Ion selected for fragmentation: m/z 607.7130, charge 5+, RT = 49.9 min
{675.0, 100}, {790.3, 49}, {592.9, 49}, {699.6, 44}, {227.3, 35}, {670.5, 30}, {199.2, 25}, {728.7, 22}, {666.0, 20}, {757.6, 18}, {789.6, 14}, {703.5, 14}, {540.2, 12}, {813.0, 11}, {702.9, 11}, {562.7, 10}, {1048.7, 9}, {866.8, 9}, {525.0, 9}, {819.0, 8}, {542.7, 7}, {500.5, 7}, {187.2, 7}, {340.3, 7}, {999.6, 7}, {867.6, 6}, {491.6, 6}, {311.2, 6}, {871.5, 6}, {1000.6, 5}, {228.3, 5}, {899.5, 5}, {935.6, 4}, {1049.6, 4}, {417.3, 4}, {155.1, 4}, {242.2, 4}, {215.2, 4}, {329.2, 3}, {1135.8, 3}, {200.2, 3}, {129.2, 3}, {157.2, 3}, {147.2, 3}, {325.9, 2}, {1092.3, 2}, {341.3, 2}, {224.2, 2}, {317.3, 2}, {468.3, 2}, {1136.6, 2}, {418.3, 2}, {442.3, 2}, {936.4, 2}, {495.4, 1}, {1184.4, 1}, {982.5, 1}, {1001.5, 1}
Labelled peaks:
129.2	y1-H2O
147.2	y1
199.2	a2
227.3	b2
242.2	y2-H2O
317.3	y3
340.3	b3
699.6	y19+++
728.7	y20+++
757.6	y21+++
819.0	b16++ or y23+++
866.8	y25+++
867.6	b17-H2O++
935.6	y17++
1048.7	y19++
1092.3	y20++
1135.8	y21++
Assignment: LLLPGSSPSSPEDEVKDREGEVTASHGLK [good, 90%]
Theoretical neutral mass: 3033.5255 Da
Mass error: +1.0 ppm
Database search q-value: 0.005
Organism: Mus musculus
Neutral mass: 3033.529 Da
Order taken from the database: G5-P8, P11-E12, D13-H26, G27-L28

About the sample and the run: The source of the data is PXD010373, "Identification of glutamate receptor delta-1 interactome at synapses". The biological source of the sample is Mus musculus. Enzymatic digestion was performed using trypsin. MS2 spectra: HCD, acquired on Orbitrap Fusion Lumos. Fragment masses are of low resolution, good to about 0.5 m/z.